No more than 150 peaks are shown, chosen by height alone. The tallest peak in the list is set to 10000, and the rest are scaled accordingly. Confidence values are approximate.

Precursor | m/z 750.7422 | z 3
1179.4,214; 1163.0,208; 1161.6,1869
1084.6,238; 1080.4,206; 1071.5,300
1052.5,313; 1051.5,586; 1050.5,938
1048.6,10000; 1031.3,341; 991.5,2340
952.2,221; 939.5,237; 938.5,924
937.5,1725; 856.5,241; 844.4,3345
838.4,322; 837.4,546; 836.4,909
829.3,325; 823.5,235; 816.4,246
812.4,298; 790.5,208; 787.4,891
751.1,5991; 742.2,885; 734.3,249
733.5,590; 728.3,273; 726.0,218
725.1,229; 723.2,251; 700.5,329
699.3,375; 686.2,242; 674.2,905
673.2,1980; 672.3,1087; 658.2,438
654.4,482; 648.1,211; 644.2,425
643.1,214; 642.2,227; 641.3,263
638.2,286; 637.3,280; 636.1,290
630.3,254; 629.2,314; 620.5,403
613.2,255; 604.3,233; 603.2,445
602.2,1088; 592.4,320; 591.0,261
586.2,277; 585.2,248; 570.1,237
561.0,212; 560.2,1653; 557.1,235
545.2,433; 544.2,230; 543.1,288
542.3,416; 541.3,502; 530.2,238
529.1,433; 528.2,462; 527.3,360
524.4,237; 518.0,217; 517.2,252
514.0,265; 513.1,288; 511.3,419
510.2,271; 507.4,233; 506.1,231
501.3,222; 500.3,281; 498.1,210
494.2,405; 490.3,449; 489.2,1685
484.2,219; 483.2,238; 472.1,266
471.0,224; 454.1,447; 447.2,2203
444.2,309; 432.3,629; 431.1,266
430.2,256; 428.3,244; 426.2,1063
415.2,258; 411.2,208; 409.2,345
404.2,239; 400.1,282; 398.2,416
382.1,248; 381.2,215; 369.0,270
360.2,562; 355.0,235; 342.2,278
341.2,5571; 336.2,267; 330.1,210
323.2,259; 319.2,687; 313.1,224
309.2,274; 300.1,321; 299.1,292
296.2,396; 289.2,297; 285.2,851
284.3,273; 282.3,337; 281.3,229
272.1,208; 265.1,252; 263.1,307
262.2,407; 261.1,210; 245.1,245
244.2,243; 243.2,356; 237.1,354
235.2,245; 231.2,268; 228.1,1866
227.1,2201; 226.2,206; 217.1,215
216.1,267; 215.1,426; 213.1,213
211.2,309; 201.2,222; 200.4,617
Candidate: KIVSLMPSNTEITYALGLGDK
Match confidence: confident
Modified residues: none
Theoretical neutral mass: 2249.1977 Da
Precursor error: +3.1 ppm
Intensity explained: 25%
Bonds covered: 13 of 20
Protein: Uncharacterized ABC transporter substrate-binding lipoprotein YvrC (yvrC, O34805)
Observed mass: 2249.205 Da
Order taken from the database: K1-V3, P7-S8, N9-T10, L18-K21
Matched peaks: 341.2 b3 | 673.2 y7 | 1161.6 y11-H2O | 937.5 y9 | 489.2 y5 | 602.2 y6 | 672.3 b6 | 1050.5 y10 | 938.5 y9+i | 836.4 y8 | 674.2 y7+i | 432.3 y4 | 1051.5 y10+i | 837.4 y8+i | 541.3 b5 | 490.3 y5+i | 603.2 y6+i | 1071.5 b10 | 428.3 b4 | 856.5 b8

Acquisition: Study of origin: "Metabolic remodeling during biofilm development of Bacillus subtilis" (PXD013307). Sample: Bacillus subtilis subsp. subtilis NCIB 3610 = ATCC 6051 = DSM 10. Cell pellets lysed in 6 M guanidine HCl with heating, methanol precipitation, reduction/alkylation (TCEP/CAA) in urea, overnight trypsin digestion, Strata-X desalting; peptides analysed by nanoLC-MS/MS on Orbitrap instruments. Sample conditions: strain: NCIB 3610; material: pellicle biofilm cells; time: 32 h. Protease: trypsin. The spectra were recorded with HCD fragmentation. Fragments were measured at unit resolution, so match them within 0.5 m/z.